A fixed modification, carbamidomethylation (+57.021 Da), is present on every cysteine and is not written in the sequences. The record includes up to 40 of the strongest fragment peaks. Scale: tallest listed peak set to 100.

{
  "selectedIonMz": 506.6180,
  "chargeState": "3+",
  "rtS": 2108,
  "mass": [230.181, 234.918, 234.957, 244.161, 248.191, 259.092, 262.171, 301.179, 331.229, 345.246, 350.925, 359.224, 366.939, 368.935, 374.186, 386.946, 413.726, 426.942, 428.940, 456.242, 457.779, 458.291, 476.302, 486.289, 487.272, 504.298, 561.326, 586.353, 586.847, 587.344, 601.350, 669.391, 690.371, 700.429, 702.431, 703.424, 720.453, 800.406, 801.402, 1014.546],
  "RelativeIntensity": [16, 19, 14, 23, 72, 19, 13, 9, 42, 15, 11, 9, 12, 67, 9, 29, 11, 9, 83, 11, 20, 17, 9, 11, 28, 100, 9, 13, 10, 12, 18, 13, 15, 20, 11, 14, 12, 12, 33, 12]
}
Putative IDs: {"K(+4.03)EEIPVQEK(+4.03)T(+79.97)PK(+4.03)": "confident, 99%"}
Modified residues: a SILAC label on K1, a SILAC label on K9, phosphorylation on T10 and a SILAC label on K12 | Molecular formula: C63H97[2H]12N16O24P | Monoisotopic mass: 1516.8291 Da | Precursor error: +2.0 ppm | Matched intensity: 55% | Backbone bonds with an ion: 6 of 11 | Neutral mass: 1516.832 Da | Stretches of unproven order: K1-E2, E3-I4, V6-Q7, K9-T10, P11-K12
Explained peaks:
| m/z | ion |
|---|---|
| 230.18 | y2-H2O |
| 244.16 | b2-H2O |
| 248.19 | y2 |
| 259.09 | int EE |
| 262.17 | b2 |
| 301.18 | b5++ |
| 331.23 | y3-H3PO4 |
| 374.19 | b3-NH3 |
| 476.30 | a4 |
| 486.29 | b4-H2O |
| 487.27 | b4-NH3 |
| 504.30 | b4 |
| 561.33 | y4 |
| 586.35 | int PVQEK(+4.03) |
| 586.85 | b10-H3PO4++ |
| 587.34 | b10-H3PO4++ 13C |
| 601.35 | b5 |
| 690.37 | y5 |
| 720.45 | y6-H3PO4 |
| 801.40 | y6-NH3 |
| 1014.55 | y8 |

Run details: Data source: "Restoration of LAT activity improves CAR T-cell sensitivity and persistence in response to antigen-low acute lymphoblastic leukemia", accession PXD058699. Species of origin: Homo sapiens. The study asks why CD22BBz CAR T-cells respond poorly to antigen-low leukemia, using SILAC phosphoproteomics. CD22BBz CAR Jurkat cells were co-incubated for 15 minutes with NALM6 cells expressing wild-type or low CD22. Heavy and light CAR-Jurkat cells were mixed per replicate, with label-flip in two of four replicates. Sample conditions: strain: Jurkat (CD22BBz CAR clone) co-incubated with NALM6; material: cells; time: 15 min co-incubation; extract: phosphopeptides (TiO2 and Fe-NTA enrichment); fraction: high pH fraction 11. Enzyme used for proteolysis: trypsin. The instrument in this experiment was Q Exactive HF-X; ions were fragmented by HCD.